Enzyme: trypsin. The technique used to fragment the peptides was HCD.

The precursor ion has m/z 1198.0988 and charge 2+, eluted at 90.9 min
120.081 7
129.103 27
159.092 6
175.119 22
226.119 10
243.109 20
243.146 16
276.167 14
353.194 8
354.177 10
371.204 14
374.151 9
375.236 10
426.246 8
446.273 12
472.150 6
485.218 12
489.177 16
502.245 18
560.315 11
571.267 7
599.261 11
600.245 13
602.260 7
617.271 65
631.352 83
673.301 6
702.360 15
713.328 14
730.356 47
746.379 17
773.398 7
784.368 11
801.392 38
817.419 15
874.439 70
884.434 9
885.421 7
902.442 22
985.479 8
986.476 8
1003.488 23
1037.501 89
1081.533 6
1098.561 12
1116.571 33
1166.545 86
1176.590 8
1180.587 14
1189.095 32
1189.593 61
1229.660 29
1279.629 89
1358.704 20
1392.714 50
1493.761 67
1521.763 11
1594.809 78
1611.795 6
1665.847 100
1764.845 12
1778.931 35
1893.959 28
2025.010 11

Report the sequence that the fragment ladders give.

Since the precursor at m/z 1198.0988 has charge 2+, its neutral mass is 2394.183 Da.

Stepping through the y ions from the C-terminus, beginning from water plus a proton (19.018):
y1 175.119: +156.101 = R
y2 276.167: +101.048 = T
y3 375.236: +99.069 = V
y4 446.273: +71.037 = A
y5 560.315: +114.042 = N
y6 631.352: +71.037 = A
y7 746.379: +115.027 = D
y8 817.419: +71.040 = A
y9 874.439: +57.020 = G
y10 1037.501: +163.062 = Y
y11 1166.545: +129.044 = E
y12 1279.629: +113.084 = L/I
y13 1392.714: +113.085 = L/I
y14 1493.761: +101.047 = T
y15 1594.809: +101.048 = T
y16 1665.847: +71.038 = A
y17 1778.931: +113.084 = L/I
y18 1893.959: +115.028 = D
y19 2025.010: +131.051 = M
Remainder from the last y ion to MH+: 370.18 = a gap (residues unknown)

From a start of one proton (1.007), the b ions read from the N-terminal end:
b2 243.146: +242.139 = possibly E + L/I, or K + N
b3 371.204: +128.058 = Q
b4 502.245: +131.041 = M
b5 617.271: +115.026 = D
b6 730.356: +113.085 = L/I
b7 801.392: +71.036 = A
b8 902.442: +101.050 = T
b9 1003.488: +101.046 = T
b10 1116.571: +113.083 = L/I
b11 1229.660: +113.089 = L/I
b12 1358.704: +129.044 = E
b13 1521.763: +163.059 = Y
b ion 1764.845: +243.082 = possibly D + Q, or E + N, or G + W

Result: <gap 242.139>QMDLATTLLEYGADANAVTR, incomplete where a mass is shown. L = Leu or Ile.

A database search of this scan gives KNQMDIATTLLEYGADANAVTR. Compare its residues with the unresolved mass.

KN accounts for the 242.139 gap (calc. 242.138).
Whole peptide: calculated 2394.185 Da, measured 2394.183.

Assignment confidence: very strong
Fragment ions: [(175.119, "y_1"), (226.119, "b_2-NH3"), (243.109, "internal-NQ"), (243.146, "b_2"), (276.167, "y_2"), (353.194, "b_3-H2O"), (354.177, "b_3-NH3"), (371.204, "b_3"), (374.151, "internal-NQM"), (375.236, "y_3"), (446.273, "y_4"), (485.218, "b_4-NH3"), (489.177, "internal-NQMD"), (502.245, "b_4"), (560.315, "y_5"), (599.261, "b_5-H2O"), (600.245, "b_5-NH3"), (617.271, "b_5"), (631.352, "y_6"), (702.360, "a_6"), (713.328, "b_6-NH3"), (730.356, "b_6"), (746.379, "y_7"), (773.398, "a_7"), (784.368, "b_7-NH3"), (801.392, "b_7"), (817.419, "y_8"), (874.439, "y_9"), (884.434, "b_8-H2O"), (885.421, "b_8-NH3"), (902.442, "b_8"), (985.479, "b_9-H2O"), (986.476, "b_9-H2O M+1"), (1003.488, "b_9"), (1037.501, "y_10"), (1098.561, "b_10-H2O"), (1116.571, "b_10"), (1166.545, "y_11"), (1189.095, "p-H2O++"), (1189.593, "p-NH3++"), (1229.660, "b_11"), (1279.629, "y_12"), (1358.704, "b_12"), (1392.714, "y_13"), (1493.761, "y_14"), (1521.763, "b_13"), (1594.809, "y_15"), (1665.847, "y_16"), (1764.845, "b_16"), (1778.931, "y_17"), (1893.959, "y_18"), (2025.010, "y_19")]